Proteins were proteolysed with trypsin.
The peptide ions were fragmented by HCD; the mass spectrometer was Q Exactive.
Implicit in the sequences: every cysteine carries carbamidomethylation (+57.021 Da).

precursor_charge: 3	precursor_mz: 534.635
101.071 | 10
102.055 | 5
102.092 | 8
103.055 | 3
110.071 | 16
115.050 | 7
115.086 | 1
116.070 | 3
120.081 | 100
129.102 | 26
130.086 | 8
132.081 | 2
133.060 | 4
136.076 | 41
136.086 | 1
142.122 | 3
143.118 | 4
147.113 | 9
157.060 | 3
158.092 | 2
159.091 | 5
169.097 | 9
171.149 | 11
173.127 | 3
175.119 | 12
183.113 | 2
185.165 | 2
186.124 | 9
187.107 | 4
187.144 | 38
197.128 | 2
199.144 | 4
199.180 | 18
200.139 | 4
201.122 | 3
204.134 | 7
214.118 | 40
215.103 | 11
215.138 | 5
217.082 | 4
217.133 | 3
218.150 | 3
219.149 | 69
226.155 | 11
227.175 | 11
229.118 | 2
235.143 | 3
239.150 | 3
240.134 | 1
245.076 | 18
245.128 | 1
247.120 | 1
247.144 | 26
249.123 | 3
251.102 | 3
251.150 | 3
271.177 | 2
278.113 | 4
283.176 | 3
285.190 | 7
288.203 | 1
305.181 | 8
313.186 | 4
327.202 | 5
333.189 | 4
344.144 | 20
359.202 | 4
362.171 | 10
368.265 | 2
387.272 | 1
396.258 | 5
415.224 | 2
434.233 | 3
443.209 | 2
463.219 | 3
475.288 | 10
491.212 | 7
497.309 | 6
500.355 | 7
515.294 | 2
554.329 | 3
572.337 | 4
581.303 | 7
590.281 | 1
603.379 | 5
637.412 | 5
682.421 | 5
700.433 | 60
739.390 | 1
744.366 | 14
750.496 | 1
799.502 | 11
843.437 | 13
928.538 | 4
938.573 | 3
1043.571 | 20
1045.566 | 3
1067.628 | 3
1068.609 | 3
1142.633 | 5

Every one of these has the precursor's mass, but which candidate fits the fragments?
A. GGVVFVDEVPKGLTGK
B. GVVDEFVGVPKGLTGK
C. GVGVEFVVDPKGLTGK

A fits best. The b and y ions that match come to 13 for A, 7 for B and 8 for C.

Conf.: very strong, 99%
Explained peaks: 120.081 (imm(F)), 700.433 (y7), 214.118 (b3), 129.102 (y1-H2O), 344.144 (int VDE), 1043.571 (y10), 799.502 (y8), 362.171 (int FVD), 475.288 (y5), 147.113 (y1), 186.124 (a3), 130.086 (y1-NH3), 305.181 (y3), 204.134 (y2), 115.050 (b2), 491.212 (int FVDE), 285.190 (a4), 497.309 (int PKGLT), 1142.633 (y11), 102.055 (imm(E)), 603.379 (y6), 682.421 (y7-H2O), 396.258 (int PKGL), 928.538 (y9), 313.186 (b4), 187.107 (y2-NH3), 554.329 (int PKGLTG), 283.176 (int PKG), 201.122 (y4-NH3 2+), 443.209 (int VDEV)